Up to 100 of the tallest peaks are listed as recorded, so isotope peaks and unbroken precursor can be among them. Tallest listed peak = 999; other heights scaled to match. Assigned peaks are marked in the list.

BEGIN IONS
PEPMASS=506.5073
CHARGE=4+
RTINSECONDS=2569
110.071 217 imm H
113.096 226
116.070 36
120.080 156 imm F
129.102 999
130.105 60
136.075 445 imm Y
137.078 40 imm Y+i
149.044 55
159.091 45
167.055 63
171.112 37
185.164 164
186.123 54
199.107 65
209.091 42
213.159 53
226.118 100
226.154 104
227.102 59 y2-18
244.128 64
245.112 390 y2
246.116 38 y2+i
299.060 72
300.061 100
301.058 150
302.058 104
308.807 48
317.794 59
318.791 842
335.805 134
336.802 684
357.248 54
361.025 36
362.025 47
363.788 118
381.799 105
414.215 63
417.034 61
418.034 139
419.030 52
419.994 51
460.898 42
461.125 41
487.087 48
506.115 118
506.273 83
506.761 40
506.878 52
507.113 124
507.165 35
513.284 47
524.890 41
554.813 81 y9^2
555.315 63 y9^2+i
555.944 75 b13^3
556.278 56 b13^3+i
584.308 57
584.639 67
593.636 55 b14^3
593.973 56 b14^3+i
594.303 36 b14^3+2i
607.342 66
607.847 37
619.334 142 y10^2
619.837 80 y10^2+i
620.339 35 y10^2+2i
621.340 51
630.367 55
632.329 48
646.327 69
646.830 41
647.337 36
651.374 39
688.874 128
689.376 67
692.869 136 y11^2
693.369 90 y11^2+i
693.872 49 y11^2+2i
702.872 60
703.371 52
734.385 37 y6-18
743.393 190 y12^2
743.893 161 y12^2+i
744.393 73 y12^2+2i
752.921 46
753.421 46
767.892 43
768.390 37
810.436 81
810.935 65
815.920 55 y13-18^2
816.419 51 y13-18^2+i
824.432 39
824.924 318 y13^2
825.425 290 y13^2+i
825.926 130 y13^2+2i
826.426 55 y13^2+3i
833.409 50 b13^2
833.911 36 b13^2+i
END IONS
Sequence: MDKYTFELSRRTHLPE, confident, 99%
Modifications: none
Precursor mass error: +0.4 ppm
Backbone bonds with an ion: 7 of 15
Protein match: Vitamin D-binding protein (GC, P02774)
Order not fixed by the main ion series: M1-K3, L8-H13, P15-E16

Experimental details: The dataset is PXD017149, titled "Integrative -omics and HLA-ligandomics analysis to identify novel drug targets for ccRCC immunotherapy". The biological material was derived from Homo sapiens. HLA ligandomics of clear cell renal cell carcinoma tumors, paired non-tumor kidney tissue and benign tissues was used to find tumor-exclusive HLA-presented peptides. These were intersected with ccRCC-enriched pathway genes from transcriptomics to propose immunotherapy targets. No digest: the peptides were measured without adding a protease. Measured on LTQ Orbitrap (HCD).